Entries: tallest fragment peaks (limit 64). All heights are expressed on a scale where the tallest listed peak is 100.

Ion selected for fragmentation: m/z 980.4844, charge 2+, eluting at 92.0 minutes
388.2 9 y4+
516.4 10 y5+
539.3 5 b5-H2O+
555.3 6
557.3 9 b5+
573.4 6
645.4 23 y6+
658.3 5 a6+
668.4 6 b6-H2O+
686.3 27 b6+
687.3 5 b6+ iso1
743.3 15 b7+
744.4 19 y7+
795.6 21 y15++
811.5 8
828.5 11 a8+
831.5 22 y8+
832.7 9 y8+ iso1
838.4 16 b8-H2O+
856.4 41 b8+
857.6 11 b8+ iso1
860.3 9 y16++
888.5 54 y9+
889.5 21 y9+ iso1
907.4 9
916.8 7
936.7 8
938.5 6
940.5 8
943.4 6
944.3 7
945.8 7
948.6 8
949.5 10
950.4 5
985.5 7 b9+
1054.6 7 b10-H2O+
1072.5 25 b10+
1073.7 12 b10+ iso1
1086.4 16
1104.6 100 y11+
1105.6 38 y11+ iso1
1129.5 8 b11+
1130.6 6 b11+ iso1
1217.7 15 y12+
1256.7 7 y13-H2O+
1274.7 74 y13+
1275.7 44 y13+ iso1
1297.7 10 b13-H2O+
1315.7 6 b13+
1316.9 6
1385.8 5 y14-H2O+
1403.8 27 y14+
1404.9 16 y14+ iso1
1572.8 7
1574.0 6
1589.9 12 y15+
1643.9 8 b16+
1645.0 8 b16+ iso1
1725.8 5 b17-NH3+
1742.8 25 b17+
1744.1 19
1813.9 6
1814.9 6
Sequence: GAIEWEGIESGSVEQAVAK [high, 99%]
PTMs: none; Precursor error: -2.2 ppm; Matched intensity: 83%; Bond coverage: 15 of 18

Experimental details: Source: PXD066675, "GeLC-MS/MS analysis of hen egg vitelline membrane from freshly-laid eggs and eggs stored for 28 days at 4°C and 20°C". The origin of the sample is Gallus gallus. The study asks how the proteome of the hen egg vitelline membrane changes during 28 days of egg storage at 4 °C and at 20 °C. Membranes from freshly laid eggs and from stored eggs were pooled (six pools of four eggs per condition) and analysed by label-free GeLC-MS/MS in technical triplicate. Conditions of this sample: strain: Lohmann Tradition laying hens; material: egg vitelline membrane; time: 28 days storage; treatment: storage at 4 °C. The sample was digested using trypsin. The instrument in this experiment was LTQ Orbitrap Velos. The fragment scans are low resolution (about ±0.5 m/z).